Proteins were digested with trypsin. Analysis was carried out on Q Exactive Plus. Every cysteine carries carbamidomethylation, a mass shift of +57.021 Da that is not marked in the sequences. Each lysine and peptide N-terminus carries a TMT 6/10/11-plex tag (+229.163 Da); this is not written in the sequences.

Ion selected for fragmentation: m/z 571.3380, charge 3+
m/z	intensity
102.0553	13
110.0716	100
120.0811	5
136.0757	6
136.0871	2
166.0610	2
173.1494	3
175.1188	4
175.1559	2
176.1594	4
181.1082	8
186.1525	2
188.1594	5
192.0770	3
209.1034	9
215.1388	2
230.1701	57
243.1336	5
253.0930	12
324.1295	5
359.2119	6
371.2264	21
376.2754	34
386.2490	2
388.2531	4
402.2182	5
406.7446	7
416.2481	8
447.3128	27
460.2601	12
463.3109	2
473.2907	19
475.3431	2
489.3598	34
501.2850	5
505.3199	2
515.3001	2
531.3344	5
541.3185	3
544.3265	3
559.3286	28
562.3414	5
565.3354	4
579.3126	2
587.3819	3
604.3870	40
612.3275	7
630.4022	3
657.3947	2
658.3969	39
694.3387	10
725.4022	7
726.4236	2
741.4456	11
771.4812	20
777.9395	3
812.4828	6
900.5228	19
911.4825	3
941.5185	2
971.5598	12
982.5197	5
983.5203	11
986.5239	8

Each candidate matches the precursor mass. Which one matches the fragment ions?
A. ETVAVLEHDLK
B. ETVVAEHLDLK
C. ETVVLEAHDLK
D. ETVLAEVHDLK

C

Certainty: very strong
Ion assignments: y1 = 376.2754, y2 = 489.3598, y3 = 604.3870, y4 = 741.4456, y4^2 = 371.2264, y5 = 812.4828, y5^2 = 406.7446, y6 = 941.5185, b1 = 359.2119, b2 = 460.2601, b3 = 559.3286, b4 = 658.3969, b5 = 771.4812, b6 = 900.5228, b7 = 971.5598, b9^2 = 612.3275, b3-18 = 541.3185, a3 = 531.3344, a4 = 630.4022, precursor-18^3 = 565.3354, internal AH-28 = 181.1082, internal AH = 209.1034, internal LE-28 = 215.1388, internal LE = 243.1336, internal HD = 253.0930, internal AHD = 324.1295, immonium E = 102.0553, immonium H = 110.0716, whole tag = 230.1701